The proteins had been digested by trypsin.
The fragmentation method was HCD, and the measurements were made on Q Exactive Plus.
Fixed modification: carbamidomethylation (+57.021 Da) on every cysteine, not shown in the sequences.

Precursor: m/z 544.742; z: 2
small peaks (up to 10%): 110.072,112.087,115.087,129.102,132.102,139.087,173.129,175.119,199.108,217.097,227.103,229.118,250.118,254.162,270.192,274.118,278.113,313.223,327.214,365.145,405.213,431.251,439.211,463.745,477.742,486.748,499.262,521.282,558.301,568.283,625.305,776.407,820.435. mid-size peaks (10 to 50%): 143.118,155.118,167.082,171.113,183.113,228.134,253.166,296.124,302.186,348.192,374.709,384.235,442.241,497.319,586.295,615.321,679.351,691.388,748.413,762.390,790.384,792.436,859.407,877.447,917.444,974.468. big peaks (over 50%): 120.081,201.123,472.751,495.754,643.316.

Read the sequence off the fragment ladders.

The precursor ion at m/z 544.742 carries charge 2+, so its neutral mass is 1087.469 Da.

b series (read from the N-terminus; start 1.007, a proton):
b2 270.192: +269.185 = a gap that may be L/I + R (this step gives no order)
b3 327.214: +57.022 = G
b4 442.241: +115.027 = D
b5 499.262: +57.021 = G
b6 586.295: +87.033 = S
b7 643.316: +57.021 = G
b8 790.384: +147.068 = F
Step from the last b ion to MH+ less water: 280.08 = a gap (residues unknown)

Combined: [269.185 Da]GDGSGF[280.08 Da]. These steps give only the mass of each gap.

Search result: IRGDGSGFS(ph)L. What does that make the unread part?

269.185: IR, 269.185 by calculation
280.08: S(ph)L, 280.082 by calculation
Calculated mass 1087.470 Da; observed 1087.469 Da.

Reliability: confident
Ion assignments: y1 at 132.102; b2 at 270.192; b3 at 327.214; b4 at 442.241; b5 at 499.262; b6 at 586.295; b7 at 643.316; b8 at 790.384; y2-98 at 201.123; y3-98 at 348.192; y4-98 at 405.213; y9-98^2 at 439.211; b2-17 at 253.166; b6-18 at 568.283; b7-18 at 625.305; b9-98 at 859.407; a6 at 558.301; a7 at 615.321; a8 at 762.390; precursor-98^2 at 495.754; immonium R-17 at 112.087; immonium F at 120.081